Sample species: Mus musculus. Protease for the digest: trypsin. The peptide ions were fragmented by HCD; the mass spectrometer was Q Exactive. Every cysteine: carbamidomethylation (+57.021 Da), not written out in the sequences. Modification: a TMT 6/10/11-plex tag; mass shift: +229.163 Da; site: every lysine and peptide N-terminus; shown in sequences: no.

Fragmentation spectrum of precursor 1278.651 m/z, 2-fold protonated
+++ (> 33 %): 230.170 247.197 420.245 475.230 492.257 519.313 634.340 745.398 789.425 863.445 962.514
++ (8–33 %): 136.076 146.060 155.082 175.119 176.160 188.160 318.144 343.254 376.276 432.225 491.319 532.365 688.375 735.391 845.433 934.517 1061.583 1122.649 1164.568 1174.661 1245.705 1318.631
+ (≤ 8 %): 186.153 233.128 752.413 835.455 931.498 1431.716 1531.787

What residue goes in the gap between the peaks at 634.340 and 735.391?
The gap amounts to 101.051; the matching residue is threonine (T) at residue mass 101.048.

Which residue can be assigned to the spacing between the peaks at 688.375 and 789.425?
Here the gap is 101.050, a match for threonine (T) with its residue mass of 101.048.

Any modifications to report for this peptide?
Yes, the peptide is modified: oxidation to kynurenine on W1 and oxidation on M10.

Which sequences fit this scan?
W[+3.9949]VDTQVVLAM[+15.9949]PYDTPVPGYR
Est. probability: 0.90
Runners-up: none in contention

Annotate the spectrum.
136.08: imm(Y)
155.08: internal-PG
175.12: y1
230.17: intact tag
318.14: internal-PGY
420.25: b1
475.23: y4-NH3
491.32: a2
492.26: y4
519.31: b2
634.34: b3
688.38: y6
735.39: b4
789.43: y7
835.46: a5
845.43: b5-H2O
863.45: b5
934.52: a6
962.51: b6
1061.58: b7
1164.57: y10
1174.66: b8
1245.71: b9

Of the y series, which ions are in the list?
y1, y4, y6, y7 and y10.

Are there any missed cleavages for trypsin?
No.